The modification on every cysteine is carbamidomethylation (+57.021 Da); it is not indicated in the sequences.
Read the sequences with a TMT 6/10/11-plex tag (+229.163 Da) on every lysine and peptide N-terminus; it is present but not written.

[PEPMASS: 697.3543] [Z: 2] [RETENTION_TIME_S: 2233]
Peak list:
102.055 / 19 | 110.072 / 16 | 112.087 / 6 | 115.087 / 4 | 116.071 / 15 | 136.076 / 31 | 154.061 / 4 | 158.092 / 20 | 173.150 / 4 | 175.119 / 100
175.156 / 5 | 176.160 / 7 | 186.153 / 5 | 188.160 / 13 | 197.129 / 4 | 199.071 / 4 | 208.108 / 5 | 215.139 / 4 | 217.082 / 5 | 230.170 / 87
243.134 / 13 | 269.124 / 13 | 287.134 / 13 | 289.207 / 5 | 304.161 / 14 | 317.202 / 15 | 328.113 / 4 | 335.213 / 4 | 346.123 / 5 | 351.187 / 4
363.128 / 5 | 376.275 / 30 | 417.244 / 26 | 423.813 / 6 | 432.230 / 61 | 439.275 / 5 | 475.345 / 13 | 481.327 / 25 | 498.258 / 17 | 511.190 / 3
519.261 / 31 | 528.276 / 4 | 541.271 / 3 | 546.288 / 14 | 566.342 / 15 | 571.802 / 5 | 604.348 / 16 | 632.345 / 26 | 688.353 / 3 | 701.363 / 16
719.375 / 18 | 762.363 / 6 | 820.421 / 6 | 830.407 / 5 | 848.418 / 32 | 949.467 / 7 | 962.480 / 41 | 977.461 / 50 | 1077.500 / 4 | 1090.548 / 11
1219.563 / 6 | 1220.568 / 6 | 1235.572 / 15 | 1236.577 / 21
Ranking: {"SDSISEELER": "99%"}
Modifications: only the fixed ones
Theoretical neutral mass: 1392.6935 Da
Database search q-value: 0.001
Neutral mass: 1392.694 Da
Order not fixed by the main ion series: none
Peaks accounted for: 175.119 y1; 304.161 y2; 417.244 y3; 546.288 y4; 762.363 y6; 962.480 y8; 1077.500 y9; 317.202 b1; 432.230 b2; 519.261 b3; 632.345 b4; 719.375 b5; 848.418 b6; 977.461 b7; 1090.548 b8; 158.092 y1-17; 287.134 y2-17; 528.276 y4-18; 701.363 b5-18; 830.407 b6-18; 289.207 a1; 604.348 a4; 820.421 a6; 949.467 a7; 688.353 precursor-18^2; 199.071 internal-SE-18; 215.139 internal-EL-28; 217.082 internal-SE; 243.134 internal-EL; 328.113 internal-SEE-18; 346.123 internal-SEE; 102.055 immonium E; 112.087 immonium R-17; 230.170 cleaved tag

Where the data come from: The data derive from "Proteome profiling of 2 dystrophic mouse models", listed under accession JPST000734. Species of origin: Mus musculus. The peptides result from digestion with trypsin. The peptide ions were fragmented by HCD; the mass spectrometer was Q Exactive.